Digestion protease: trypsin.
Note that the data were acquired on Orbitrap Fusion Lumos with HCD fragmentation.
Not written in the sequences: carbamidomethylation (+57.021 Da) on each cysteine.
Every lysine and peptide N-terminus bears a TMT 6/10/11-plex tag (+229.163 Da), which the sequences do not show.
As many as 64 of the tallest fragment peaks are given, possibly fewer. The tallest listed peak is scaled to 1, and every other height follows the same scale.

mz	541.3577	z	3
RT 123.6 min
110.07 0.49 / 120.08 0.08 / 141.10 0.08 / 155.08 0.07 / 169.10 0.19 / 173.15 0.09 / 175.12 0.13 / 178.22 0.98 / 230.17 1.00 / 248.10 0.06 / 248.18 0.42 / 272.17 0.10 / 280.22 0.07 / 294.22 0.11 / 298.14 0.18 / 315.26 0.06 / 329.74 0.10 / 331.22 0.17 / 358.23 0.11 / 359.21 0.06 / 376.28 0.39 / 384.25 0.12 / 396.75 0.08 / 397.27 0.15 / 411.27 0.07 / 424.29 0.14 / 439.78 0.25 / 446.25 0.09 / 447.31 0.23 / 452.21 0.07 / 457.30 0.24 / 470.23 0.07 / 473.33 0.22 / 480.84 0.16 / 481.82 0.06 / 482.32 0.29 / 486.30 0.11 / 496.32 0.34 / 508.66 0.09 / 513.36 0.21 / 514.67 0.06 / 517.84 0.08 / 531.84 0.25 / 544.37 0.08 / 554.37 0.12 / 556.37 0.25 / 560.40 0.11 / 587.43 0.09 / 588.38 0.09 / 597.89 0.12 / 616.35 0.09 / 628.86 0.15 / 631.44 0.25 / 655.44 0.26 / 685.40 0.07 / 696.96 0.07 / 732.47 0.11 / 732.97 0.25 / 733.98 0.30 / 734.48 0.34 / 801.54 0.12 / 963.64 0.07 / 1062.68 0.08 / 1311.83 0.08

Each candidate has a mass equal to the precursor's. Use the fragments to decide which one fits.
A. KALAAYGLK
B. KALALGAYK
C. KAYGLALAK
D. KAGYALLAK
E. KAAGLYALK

Chosen: C (KAYGLALAK).

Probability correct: 99%
Ions assigned: 376.28 = y1, 447.31 = y2, 560.40 = y3, 631.44 = y4, 801.54 = y6, 587.43 = b1, 294.22 = b1++, 329.74 = b2++, 411.27 = b3++, 439.78 = b4++, 496.32 = b5++, 1062.68 = b6, 531.84 = b6++, 588.38 = b7++, 230.17 = intact tag